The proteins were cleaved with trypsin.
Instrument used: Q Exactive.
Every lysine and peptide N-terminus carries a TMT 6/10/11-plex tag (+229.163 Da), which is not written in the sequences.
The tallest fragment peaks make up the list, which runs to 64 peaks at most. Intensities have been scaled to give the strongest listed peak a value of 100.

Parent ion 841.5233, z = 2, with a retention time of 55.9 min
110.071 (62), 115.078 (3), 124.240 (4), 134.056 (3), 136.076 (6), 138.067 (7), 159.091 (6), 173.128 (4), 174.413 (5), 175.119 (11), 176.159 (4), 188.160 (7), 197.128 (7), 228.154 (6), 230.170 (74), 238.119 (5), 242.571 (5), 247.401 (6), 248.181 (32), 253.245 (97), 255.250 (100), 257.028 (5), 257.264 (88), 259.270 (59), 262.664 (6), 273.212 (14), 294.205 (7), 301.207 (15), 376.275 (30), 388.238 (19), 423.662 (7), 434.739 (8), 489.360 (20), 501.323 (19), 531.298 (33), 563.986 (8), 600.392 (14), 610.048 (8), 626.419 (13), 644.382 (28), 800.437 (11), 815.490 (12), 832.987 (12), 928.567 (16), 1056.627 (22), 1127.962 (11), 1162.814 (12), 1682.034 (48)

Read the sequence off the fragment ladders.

A neutral mass of 1681.032 Da follows from the precursor at m/z 841.5233 with charge 2+.

Starting from water plus a proton (19.018), the y series reads from the C-terminus:
y1 376.275: +357.257 = K(+229.16)
y2 489.360: +113.085 = L/I
y3 626.419: +137.059 = H
From the last y ion to the whole peptide (MH+): 1055.62 = a gap, not read here

b series | from N-terminus | start H+ (1.007):
b1 301.207: +300.200 = A with the terminal +229.16
b2 388.238: +87.031 = S
b3 501.323: +113.085 = L/I
b4 600.392: +99.069 = V
b6 815.490: +215.098 = perhaps N + T, or Q + S (order unknown)
b7 928.567: +113.077 = L/I
b8 1056.627: +128.060 = Q
From the final b ion to the full peptide (MH+, water subtracted): 607.40 = a gap, not read here

Together the steps give ASLV[gap 215.098]LQHLK, with each open stretch written as its mass. Read L as L or I.

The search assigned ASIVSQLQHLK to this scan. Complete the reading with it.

- SQ: calculated 215.091, observed 215.098
Whole peptide: calculated 1681.029 Da, measured 1681.032.

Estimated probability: 99%
Explained peaks: 110.07 (imm H) | 230.17 (cleaved tag) | 273.21 (a1+) | 301.21 (b1+) | 376.28 (y1+) | 388.24 (b2+) | 489.36 (y2+) | 501.32 (b3+) | 600.39 (b4+) | 626.42 (y3+) | 815.49 (b6+) | 928.57 (b7+) | 1056.63 (b8+) | 1682.03 (p+)